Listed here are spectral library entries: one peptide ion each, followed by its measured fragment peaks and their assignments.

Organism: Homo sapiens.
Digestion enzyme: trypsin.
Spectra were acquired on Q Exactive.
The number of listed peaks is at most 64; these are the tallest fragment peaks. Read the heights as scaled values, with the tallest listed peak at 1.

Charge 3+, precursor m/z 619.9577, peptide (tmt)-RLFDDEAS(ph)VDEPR
(112.086,0.07) imm R-NH3, (115.086,0.08), (116.070,0.05)
(120.080,0.34) imm F, (140.081,0.08), (141.101,0.04)
(158.092,0.11) y1-NH3+, (167.081,0.04), (175.118,0.35) y1+
(193.638,0.11) b1++, (210.024,0.07), (212.138,0.09)
(227.101,0.09) EP internal, (230.169,0.15) intact tag, (236.183,0.05)
(245.075,0.04) DE internal, (255.144,0.22) y2-NH3+, (260.195,0.06)
(272.170,1.00) y2+, (309.716,0.07), (317.200,0.05)
(323.169,0.06), (326.221,0.11), (332.227,0.06)
(344.247,0.04), (345.235,0.13), (369.243,0.10)
(375.755,0.04), (376.274,0.05), (381.227,0.42) b4++
(383.202,0.07) y3-H2O+, (389.740,0.04), (401.212,0.17) y3+
(402.748,0.13), (438.740,0.64) b5++, (454.332,0.04)
(482.326,0.17) b2-NH3+, (486.290,0.08), (489.263,0.07)
(503.261,0.16) b6++, (516.238,0.10) y4+, (538.780,0.06) b7++
(539.282,0.07) b7++ isotope, (573.289,0.15) b8-H3PO4++, (582.379,0.05)
(587.294,0.08) prec-H3PO4+++, (593.299,0.04), (608.826,0.17)
(615.306,0.05) y5+, (622.825,0.04) b9-H3PO4++, (629.226,0.04)
(629.394,0.08) b3-NH3+, (680.337,0.27) b10-H3PO4++, (684.326,0.07) y6-H3PO4+
(689.342,0.10), (744.420,0.09) b4-NH3+, (755.363,0.10) y7-H3PO4+
(761.447,0.06) b4+, (859.446,0.14) b5-NH3+, (866.395,0.05)
(876.472,0.11) b5+, (884.405,0.07) y8-H3PO4+, (988.489,0.04) b6-NH3+
(999.430,0.04) y9-H3PO4+
Estimated confidence: almost certain

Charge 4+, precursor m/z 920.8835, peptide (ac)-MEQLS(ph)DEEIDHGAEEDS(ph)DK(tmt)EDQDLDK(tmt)
(110.071,0.50) imm H, (120.080,0.07), (146.063,0.50) a1+
(147.076,0.21), (174.058,0.46) b1+, (175.118,0.10)
(176.159,0.08), (195.087,0.10) HG internal, (197.128,0.06)
(212.102,0.09), (225.098,0.08) DH-CO internal, (230.170,0.82) intact tag
(240.097,0.54) EQ-H2O internal, (241.081,0.08) EE-H2O internal, (244.129,0.10)
(245.076,0.09) DE internal, (253.093,0.11) DH internal, (258.108,0.30) EQ internal
(259.092,0.07) EE internal, (303.100,0.25) b2+, (314.097,0.15)
(320.127,0.08), (337.187,0.06), (342.092,0.08)
(358.160,0.14) EID internal, (363.164,0.07), (366.176,0.08) IDH internal
(376.275,1.00) y1+, (409.171,0.10), (414.270,0.09)
(457.229,0.07), (471.135,0.11), (489.360,0.06)
(491.302,0.39) y2+, (505.318,0.06), (520.204,0.09)
(602.334,0.08) DK(tmt)E internal, (604.384,0.36) y3+, (610.363,0.09)
(649.246,0.10), (697.398,0.07), (719.413,0.16) y4+
(724.901,0.37) y8++, (782.416,0.07) y9++, (816.926,0.12) y10-H3PO4++
(828.439,0.10), (830.444,0.13) y5-NH3+, (847.470,0.15) y5+
(865.926,0.06), (874.436,0.12) y11-H3PO4++, (943.467,0.09)
(962.496,0.12) y6+, (981.114,0.07), (994.975,0.07)
(1003.478,0.09) y13-H3PO4++, (1039.506,0.13), (1057.474,0.07)
(1059.004,0.06), (1067.508,0.28) y15-H3PO4++, (1073.526,0.09) y7-H2O+
(1076.510,0.06), (1136.035,0.09) y16-H3PO4++, (1530.626,0.06)
(3349.387,0.06)
Estimated confidence: almost certain

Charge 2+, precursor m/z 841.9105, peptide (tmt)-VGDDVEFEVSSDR
(112.086,0.05) imm R-NH3, (115.086,0.07), (116.070,0.08)
(120.080,0.31) imm F, (147.112,0.08), (155.081,0.09)
(157.060,0.05), (158.092,0.13) y1-NH3+, (175.118,0.83) y1+
(176.159,0.07), (181.060,0.07), (184.071,0.07)
(186.152,0.06), (187.107,0.07) VS internal, (188.159,0.10)
(198.076,0.11), (217.081,0.23), (229.118,0.10) VE internal
(230.170,1.00) intact tag, (233.128,0.07), (245.076,0.18)
(249.123,0.05) EF-CO internal, (255.108,0.06), (273.119,0.08) y2-NH3+
(277.117,0.13) EF internal, (288.082,0.07) GDD internal, (290.147,0.05) y2+
(301.243,0.25) a1+, (310.175,0.06), (329.238,0.19) b1+
(360.151,0.05) y3-NH3+, (376.186,0.05) VEF internal, (376.274,0.05)
(377.178,0.06) y3+, (387.150,0.07) GDDV internal, (407.229,0.11)
(428.141,0.10), (446.149,0.05), (447.184,0.07) y4-NH3+
(464.210,0.07) y4+, (464.250,0.31), (501.285,0.29) b3+
(544.329,0.05), (563.276,0.25) y5+, (593.292,0.05)
(616.312,0.60) b4+, (664.330,0.08), (715.380,0.23) b5+
(816.427,0.10) a6+, (839.385,0.14) y7+, (844.421,0.42) b6+
(963.495,0.09) a7+, (968.429,0.05) y8+, (991.490,0.23) b7+
(1067.496,0.36) y9+, (1092.537,0.08) a8+, (1120.531,0.24) b8+
(1182.524,0.22) y10+, (1354.571,0.16) y12+, (1453.641,0.06)
(1507.657,0.10), (1524.678,0.18), (1525.657,0.13)
(1527.690,0.12)
Estimated confidence: almost certain

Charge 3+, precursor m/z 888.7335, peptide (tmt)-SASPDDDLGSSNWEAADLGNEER
(116.070,0.04), (132.080,0.09), (157.060,0.05)
(158.092,0.09) y1-NH3+, (159.091,0.59) imm W, (170.059,0.06)
(172.071,0.04) GN internal, (175.118,0.38) y1+, (184.096,0.13)
(187.070,0.04) AD internal, (201.123,0.06) DL-CO internal, (202.081,0.06) SN internal
(213.086,0.11) PD internal, (226.117,0.04), (229.118,0.06) DL internal
(230.170,0.20) intact tag, (258.108,0.05) AAD internal, (273.134,0.05) NW-CO internal
(284.102,0.06), (287.134,0.05) y2-NH3+, (299.101,0.05)
(301.128,0.05) NW internal, (304.161,0.25) y2+, (316.129,0.07) WE internal
(317.201,0.14) b1+, (328.113,0.08) PDD internal, (359.212,0.05)
(360.243,0.12) a2+, (388.238,0.23) b2+, (433.204,0.05) y3+
(443.138,0.14) PDDD internal, (447.275,0.13) a3+, (457.259,0.08) b3-H2O+
(458.281,0.04), (475.270,0.75) b3+, (530.220,0.07) y4-NH3+
(547.247,0.06) y4+, (573.307,0.09), (604.267,0.28) y5+
(687.348,0.23) b5+, (700.327,0.04) y6-NH3+, (702.345,0.04)
(717.351,0.64) y6+, (802.373,0.23) b6+, (830.410,0.14)
(832.375,0.17) y7+, (899.393,0.07) b7-H2O+, (903.411,0.15) y8+
(917.402,1.00) b7+, (961.448,0.05), (962.452,0.09)
(974.451,0.41) y9+, (1002.493,0.04) a8+, (1030.484,0.20) b8+
(1085.483,0.06) y10-H2O+, (1087.505,0.12) b9+, (1103.494,0.19) y10+
(1156.521,0.04) b10-H2O+, (1174.542,0.04) b10+, (1188.571,0.06)
(1189.578,0.06), (1289.572,0.04) y11+, (1290.571,0.05) y11+ isotope
(1375.615,0.08) b12+
Estimated confidence: almost certain